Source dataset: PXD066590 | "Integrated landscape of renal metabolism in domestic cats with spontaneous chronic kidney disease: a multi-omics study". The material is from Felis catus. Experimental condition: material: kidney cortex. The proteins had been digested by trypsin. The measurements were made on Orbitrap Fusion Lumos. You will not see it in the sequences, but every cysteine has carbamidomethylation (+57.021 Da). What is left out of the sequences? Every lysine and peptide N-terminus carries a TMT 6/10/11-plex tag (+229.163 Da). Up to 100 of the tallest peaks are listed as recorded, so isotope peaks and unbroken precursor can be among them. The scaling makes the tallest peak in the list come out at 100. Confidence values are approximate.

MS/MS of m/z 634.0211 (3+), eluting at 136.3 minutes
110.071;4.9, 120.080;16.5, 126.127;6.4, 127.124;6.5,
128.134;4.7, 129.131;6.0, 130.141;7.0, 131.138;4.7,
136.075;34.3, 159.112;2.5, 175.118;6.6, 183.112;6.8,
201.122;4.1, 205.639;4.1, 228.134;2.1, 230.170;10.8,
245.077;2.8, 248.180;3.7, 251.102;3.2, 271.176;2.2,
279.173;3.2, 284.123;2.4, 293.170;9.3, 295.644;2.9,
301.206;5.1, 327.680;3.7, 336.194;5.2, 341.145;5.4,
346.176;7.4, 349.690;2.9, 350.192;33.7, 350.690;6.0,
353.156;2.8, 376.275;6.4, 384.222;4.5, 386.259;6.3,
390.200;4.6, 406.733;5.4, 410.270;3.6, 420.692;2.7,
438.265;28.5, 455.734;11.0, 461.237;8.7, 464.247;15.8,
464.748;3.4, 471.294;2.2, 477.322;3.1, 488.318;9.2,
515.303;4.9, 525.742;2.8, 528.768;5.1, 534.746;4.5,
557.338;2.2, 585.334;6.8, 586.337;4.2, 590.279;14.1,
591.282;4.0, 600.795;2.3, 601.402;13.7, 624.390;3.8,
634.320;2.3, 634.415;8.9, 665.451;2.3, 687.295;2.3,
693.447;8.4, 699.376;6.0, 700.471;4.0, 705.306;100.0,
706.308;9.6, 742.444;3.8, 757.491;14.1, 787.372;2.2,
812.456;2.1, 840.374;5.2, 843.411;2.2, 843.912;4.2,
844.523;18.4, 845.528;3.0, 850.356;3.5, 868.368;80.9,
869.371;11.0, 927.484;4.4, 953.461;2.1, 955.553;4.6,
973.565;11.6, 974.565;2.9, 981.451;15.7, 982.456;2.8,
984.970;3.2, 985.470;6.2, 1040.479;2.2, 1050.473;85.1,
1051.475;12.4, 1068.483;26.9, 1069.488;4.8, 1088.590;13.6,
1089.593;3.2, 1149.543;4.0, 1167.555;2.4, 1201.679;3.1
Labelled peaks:
110.071 imm H
120.080 imm F
126.127 reporter
127.124 reporter
128.134 reporter
129.131 reporter
130.141 reporter
131.138 reporter
175.118 y1
230.170 cleaved tag
271.176 y2-NH3
293.170 b3²⁺
301.206 b1
350.192 b4²⁺
350.690 b4²⁺ isotope
406.733 b5²⁺
410.270 a2
438.265 b2
455.734 b6-NH3²⁺
464.247 b6²⁺
464.748 b6²⁺ isotope
471.294 y4-NH3
488.318 y4
528.768 b7²⁺
557.338 a3
585.334 b3
586.337 b3 isotope
600.795 b9²⁺
601.402 y5
699.376 b4
700.471 y6
757.491 y7
812.456 b5
844.523 y8
845.528 y8 isotope
927.484 b6
955.553 y9-H2O
973.565 y9
974.565 y9 isotope
1088.590 y10
1089.593 y10 isotope
1201.679 y11
Match: AHFNLDESGVLSLIR, 0.99
Calculated mass: 1899.0417 Da; Error: -0.1 ppm; Intensity explained: 36%; Cleavages seen: 12 of 14; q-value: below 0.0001; From protein: Hypoxia up-regulated protein 1 (HYOU1, A0ABI7ZPE1); Protein positions: 541-555; Taxon: Felis catus; Order not fixed by the main ion series: S12-I14